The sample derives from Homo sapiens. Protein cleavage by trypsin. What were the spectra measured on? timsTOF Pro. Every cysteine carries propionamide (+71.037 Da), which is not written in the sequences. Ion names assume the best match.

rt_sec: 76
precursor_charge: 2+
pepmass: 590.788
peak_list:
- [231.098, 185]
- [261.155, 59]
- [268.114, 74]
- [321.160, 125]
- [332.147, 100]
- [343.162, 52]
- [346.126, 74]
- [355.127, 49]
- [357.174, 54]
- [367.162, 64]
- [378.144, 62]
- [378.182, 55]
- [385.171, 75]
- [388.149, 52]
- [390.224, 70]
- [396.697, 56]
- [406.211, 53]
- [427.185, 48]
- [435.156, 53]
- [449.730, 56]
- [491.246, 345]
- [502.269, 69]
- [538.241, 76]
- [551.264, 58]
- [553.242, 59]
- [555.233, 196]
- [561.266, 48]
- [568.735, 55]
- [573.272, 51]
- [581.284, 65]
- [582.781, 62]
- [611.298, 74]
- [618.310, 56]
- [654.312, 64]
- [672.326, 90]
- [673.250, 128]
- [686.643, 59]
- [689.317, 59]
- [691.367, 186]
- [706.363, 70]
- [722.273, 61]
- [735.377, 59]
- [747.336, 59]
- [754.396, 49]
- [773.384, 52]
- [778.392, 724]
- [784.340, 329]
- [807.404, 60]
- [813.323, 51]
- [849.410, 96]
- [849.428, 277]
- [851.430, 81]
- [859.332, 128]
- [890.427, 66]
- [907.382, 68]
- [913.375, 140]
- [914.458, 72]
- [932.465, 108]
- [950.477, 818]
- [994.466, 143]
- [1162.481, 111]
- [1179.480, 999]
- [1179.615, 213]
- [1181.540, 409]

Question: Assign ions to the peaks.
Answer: 231.098 is b_2; 261.155 is y_2; 332.147 is b_3; 385.171 is b_4-18; 491.246 is y_4; 672.326 is b_7-18; 691.367 is y_6; 778.392 is y_7; 849.428 is y_8; 932.465 is y_9-18; 950.477 is y_9

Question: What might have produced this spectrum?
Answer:
1. TETASTVTENK (secure)

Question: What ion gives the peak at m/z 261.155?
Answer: The peak at m/z 261.155 is y_2: the last 2 residues (NK), charge 1+.

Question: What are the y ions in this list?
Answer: y2, y4, y6, y7, y8 and y9.

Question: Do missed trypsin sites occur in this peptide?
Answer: No site was missed.